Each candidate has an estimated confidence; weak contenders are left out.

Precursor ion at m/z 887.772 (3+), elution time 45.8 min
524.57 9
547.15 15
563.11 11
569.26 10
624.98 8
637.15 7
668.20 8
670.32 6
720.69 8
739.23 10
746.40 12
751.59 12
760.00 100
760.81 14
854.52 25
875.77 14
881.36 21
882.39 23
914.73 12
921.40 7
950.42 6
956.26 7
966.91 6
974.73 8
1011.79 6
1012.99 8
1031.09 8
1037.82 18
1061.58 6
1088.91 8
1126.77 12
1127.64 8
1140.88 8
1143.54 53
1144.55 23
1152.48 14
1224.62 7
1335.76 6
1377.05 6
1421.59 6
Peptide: DSRLPVSVDSSPPTAGSSSTTASNVNK (confidence 90%)
Mods: none
Cleavages seen: 8 of 26
Observed mass: 2660.294 Da
Residues whose order the peaks leave open: D1-P5, S7-V8, D9-S11, P13-A15, G16-S18, T20-K27
What each peak is: 760.00 = y16²⁺, 1143.54 = b11, 854.52 = b8, 1144.55 = b11 M+1, 1152.48 = y12, 746.40 = b15-H2O²⁺, 914.73 = b19²⁺, 569.26 = b5, 668.20 = b6, 921.40 = y9, 1421.59 = y15

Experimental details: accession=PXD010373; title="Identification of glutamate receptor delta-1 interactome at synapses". Material from Mus musculus was analysed. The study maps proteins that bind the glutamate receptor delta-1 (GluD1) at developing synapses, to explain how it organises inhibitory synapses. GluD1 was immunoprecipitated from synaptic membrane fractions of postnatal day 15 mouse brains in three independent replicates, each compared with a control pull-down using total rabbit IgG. Sample conditions: strain: Swiss; material: brain synaptic membrane fraction; time: postnatal day 15; extract: immunoprecipitation, on-bead tryptic digest. Protease for the digest: trypsin. Fragmentation by HCD; spectra measured on Orbitrap Fusion Lumos. Fragment m/z values are accurate only to about 0.5.